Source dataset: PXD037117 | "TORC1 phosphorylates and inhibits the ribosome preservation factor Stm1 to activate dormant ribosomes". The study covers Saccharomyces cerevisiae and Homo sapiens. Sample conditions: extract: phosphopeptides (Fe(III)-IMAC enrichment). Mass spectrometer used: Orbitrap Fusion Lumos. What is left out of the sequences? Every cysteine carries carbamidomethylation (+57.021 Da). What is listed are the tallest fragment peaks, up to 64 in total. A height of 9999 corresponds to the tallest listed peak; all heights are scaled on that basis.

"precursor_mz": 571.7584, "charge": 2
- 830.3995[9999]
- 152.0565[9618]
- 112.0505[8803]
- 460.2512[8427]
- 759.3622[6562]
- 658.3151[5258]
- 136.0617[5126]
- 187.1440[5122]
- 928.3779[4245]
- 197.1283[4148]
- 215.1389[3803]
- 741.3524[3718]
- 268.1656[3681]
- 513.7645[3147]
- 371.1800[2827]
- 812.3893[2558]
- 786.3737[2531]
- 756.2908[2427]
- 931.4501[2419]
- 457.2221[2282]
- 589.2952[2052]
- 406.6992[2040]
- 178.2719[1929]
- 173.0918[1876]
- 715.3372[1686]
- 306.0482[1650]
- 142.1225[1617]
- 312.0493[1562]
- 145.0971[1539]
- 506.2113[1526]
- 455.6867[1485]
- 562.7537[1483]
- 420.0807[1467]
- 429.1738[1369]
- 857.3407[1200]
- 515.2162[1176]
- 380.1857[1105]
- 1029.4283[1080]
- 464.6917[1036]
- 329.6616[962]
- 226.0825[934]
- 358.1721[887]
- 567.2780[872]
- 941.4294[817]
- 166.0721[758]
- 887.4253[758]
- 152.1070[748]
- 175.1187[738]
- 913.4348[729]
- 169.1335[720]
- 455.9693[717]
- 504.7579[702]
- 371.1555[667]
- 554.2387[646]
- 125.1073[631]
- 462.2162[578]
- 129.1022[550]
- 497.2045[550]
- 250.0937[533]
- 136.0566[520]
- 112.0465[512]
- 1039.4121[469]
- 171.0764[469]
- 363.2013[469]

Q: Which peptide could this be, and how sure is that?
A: LTATS(ph)EPTSR
Est. probability: 99%

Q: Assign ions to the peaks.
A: 175.1187 (y1+), 363.2013 (y3+), 460.2512 (y4+), 589.2952 (y5+), 756.2908 (y6+), 857.3407 (y7+), 429.1738 (y7++), 928.3779 (y8+), 464.6917 (y8++), 1029.4283 (y9+), 515.2162 (y9++), 215.1389 (b2+), 658.3151 (y6-H3PO4+), 329.6616 (y6-H3PO4++), 759.3622 (y7-H3PO4+), 380.1857 (y7-H3PO4++), 830.3995 (y8-H3PO4+), 455.6867 (y8-H2O++), 931.4501 (y9-H3PO4+), 506.2113 (y9-H2O++), 197.1283 (b2-H2O+), 268.1656 (b3-H2O+), 187.1440 (a2+), 562.7537 (precursor-H2O++), 145.0971 (internal TA-CO), 173.0918 (internal TA)